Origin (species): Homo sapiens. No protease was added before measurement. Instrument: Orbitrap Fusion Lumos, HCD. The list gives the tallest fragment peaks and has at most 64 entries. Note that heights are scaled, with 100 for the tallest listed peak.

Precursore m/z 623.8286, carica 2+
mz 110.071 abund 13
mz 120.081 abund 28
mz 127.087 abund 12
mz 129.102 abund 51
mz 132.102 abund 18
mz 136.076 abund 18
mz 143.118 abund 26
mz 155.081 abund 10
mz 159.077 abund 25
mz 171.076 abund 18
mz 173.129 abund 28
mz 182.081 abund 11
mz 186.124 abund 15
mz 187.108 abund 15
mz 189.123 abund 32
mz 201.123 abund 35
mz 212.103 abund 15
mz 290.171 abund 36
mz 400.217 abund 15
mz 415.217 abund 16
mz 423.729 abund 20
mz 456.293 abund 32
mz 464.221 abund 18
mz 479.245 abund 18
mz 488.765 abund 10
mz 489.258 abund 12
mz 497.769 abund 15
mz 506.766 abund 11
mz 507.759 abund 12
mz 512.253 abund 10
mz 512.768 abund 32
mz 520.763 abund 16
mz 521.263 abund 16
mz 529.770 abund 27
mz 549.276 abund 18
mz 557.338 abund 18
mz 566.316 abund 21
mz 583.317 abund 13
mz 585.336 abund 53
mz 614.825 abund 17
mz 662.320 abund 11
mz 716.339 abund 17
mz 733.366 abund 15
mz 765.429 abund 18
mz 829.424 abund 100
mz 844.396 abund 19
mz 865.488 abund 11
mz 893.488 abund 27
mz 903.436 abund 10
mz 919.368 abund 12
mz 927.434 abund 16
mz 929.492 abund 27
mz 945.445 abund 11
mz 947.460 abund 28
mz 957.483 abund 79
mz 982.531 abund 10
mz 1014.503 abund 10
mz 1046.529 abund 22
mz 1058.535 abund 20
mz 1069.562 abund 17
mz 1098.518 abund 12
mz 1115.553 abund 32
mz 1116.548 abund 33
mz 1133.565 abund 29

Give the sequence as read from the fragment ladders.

The precursor ion (m/z 623.8286, charge 2+) has a neutral mass of 1245.643 Da.

y ladder as read from the C-terminus, with water plus a proton (19.018) as the base:
y1 132.102: +113.084 = L/I
y2 189.123: +57.021 = G
y3 290.171: +101.048 = T
y ion 662.320: +372.149 = possibly W + W
y ion 947.460: +285.140 = possibly E + R, or V + W
y ion 1046.529: +99.069 = V
y ion 1133.565: +87.036 = S
MH+ - last y ion: 113.08 = L/I

b ladder as read from the N-terminus, with a proton (1.007) as the base:
b2 201.123: +200.116 = possibly L/I + S, or T + V
b4 456.293: +255.170 = possibly R + V
b5 585.336: +129.043 = E
b7 829.424: +244.088 = possibly D + E, or M(+15.99) + P
b8 957.483: +128.059 = Q
b9 1058.535: +101.052 = T
b10 1115.553: +57.018 = G
What remains between the final b ion and the whole peptide (MH+, less water)? 113.09 = L/I

From b 456.293, y 947.460 and the neutral mass: 156.10 = R

Together the steps give LSVRE<gap 244.088>QTGL, with each open stretch written as its mass. L = Leu or Ile.

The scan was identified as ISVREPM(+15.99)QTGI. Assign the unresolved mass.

Gap 244.088 -> PM(+15.99) (244.088)
Calculated mass 1245.639 Da; observed 1245.643 Da.

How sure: 99%
Peak annotations: 132.102 y1 | 189.123 y2 | 290.171 y3 | 662.320 y6 | 947.460 y8 | 1046.529 y9 | 1133.565 y10 | 201.123 b2 | 456.293 b4 | 585.336 b5 | 829.424 b7 | 415.217 b7++ | 957.483 b8 | 479.245 b8++ | 1058.535 b9 | 529.770 b9++ | 1115.553 b10 | 400.217 y4-H2O | 982.531 y9-CH4SO | 1069.562 y10-CH4SO | 765.429 b7-CH4SO | 893.488 b8-CH4SO | 520.763 b9-H2O++ | 1098.518 b10-NH3 | 549.276 b10-H2O++ | 173.129 a2 | 557.338 a5 | 929.492 a8 | 614.825 p-H2O++ | 159.077 internal TG | 187.108 internal SV | 521.263 b9-H2O++ isotope | 1116.548 b10 isotope